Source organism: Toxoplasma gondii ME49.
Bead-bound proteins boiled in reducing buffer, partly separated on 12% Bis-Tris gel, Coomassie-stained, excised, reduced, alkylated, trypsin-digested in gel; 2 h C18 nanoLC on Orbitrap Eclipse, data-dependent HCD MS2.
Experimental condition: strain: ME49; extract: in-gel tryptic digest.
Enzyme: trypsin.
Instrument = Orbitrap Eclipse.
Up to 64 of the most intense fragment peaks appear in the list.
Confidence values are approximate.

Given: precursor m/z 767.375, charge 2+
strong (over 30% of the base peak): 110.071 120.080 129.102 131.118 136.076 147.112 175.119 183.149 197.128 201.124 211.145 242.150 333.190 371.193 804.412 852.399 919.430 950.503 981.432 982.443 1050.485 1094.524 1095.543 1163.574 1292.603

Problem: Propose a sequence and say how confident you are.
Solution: LQELMDSLDDNLK (99%)

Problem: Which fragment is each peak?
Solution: y(9) at 1050.49, b(2) at 242.15, y(11) at 1292.60, y(10) at 1163.57, b(3) at 371.19, y(1)-H2O at 129.10, y(8) at 919.43, internal SL at 201.12, y(7) at 804.41, y(1) at 147.11